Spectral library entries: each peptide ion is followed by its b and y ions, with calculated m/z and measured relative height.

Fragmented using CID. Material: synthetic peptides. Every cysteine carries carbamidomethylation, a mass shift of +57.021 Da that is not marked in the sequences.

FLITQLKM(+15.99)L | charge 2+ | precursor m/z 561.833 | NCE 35
261.160 61 "b2"
279.137 36 "y2"
324.691 1 "y5^2+"
374.244 17 "b3"
375.215 5 "y6^2+"
407.232 33 "y3"
422.768 6 "b7^2+"
431.757 14 "y7^2+"
475.292 13 "b4"
488.299 11 "y8^2+"
496.286 100 "b8^2+"
520.316 33 "y4"
603.350 16 "b5"
648.375 17 "y5"
716.434 40 "b6"
749.423 80 "y6"
844.529 57 "b7"
862.507 76 "y7"
975.591 3 "y8"
991.565 21 "b8"

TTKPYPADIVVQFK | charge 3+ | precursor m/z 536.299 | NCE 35
203.103 2 "b2"
261.158 2 "y4^2+"
294.181 7 "y2"
310.692 7 "y5^2+"
331.198 22 "b3"
344.687 10 "b6^2+"
367.234 21 "y6^2+"
380.205 35 "b7^2+"
422.240 15 "y3"
424.747 17 "y7^2+"
437.719 38 "b8^2+"
494.261 79 "b9^2+"
508.792 7 "y9^2+"
521.308 99 "y4"
543.795 7 "b10^2+"
591.314 13 "b5"
593.329 8 "b11^2+"
620.377 100 "y5"
638.850 8 "y11^2+"
657.359 33 "b12^2+"
702.898 13 "y12^2+"
730.893 5 "b13^2+"
733.461 13 "y6"
753.422 2 "y13^2+"
759.404 17 "b7"
848.488 23 "y7"
874.430 38 "b8"
919.525 3 "y8"
987.515 12 "b9"

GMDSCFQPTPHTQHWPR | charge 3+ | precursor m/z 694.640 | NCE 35
272.172 1 "y2"
304.096 4 "b3"
391.128 3 "b4"
458.251 2 "y3"
529.768 12 "y8^2+"
551.159 5 "b5"
580.291 4 "y9^2+"
595.310 1 "y4"
628.818 100 "y10^2+"
680.276 5 "b12^2+"
766.381 63 "y12^2+"
826.286 17 "b7"
846.397 31 "y13^2+"
889.913 37 "y14^2+"
905.875 1 "b15^2+"
947.426 73 "y15^2+"
1024.386 2 "b9"